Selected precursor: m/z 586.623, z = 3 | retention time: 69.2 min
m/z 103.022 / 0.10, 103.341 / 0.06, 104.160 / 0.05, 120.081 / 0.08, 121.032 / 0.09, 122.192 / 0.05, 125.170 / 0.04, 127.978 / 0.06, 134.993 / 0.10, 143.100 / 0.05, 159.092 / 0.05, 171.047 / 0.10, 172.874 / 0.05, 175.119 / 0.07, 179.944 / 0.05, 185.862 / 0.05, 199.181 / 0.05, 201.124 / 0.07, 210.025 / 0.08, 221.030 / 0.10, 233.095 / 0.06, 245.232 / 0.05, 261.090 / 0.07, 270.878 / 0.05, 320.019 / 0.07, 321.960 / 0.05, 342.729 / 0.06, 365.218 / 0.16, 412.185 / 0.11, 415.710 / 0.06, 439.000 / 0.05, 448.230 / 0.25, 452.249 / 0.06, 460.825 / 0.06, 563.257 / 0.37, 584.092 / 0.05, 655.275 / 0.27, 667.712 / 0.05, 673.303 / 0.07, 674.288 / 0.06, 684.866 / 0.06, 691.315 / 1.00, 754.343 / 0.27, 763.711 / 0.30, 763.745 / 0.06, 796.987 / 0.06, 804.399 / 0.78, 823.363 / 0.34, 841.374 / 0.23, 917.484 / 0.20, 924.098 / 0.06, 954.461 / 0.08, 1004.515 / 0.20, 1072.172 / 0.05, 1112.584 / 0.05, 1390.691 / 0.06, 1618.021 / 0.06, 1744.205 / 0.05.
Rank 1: MEEPPAVSLLQDWSR
How sure: very strong
Chemical formula: C77H120N20O25S
Monoisotopic mass: 1756.8454 Da
Bonds covered: 10 of 14
Source protein: Spindlin interactor and repressor of chromatin-binding protein (SPINDOC, Q9BUA3)
Protein positions: 330-344
Measured neutral mass: 1756.847 Da
Annotation:
175.119  y1
448.230  y3
563.257  y4
691.315  y5
804.399  y6
917.484  y7
1004.515  y8
684.866  y12++
261.090  b2
655.275  b6
754.343  b7
841.374  b8
954.461  b9
673.303  y5-H2O
674.288  y5-NH3
823.363  b8-H2O
233.095  a2
201.124  int SL
365.218  int PPAV
452.249  int PPAVS
159.092  W immonium

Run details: The sample under study is from Homo sapiens. Experimental condition: strain: U2OS; material: cells; extract: SUMO-modified peptides enriched; method: Q Exactive HF, fractionated; fraction: fraction 3. Digestion protease: trypsin. Peptides were fragmented with HCD.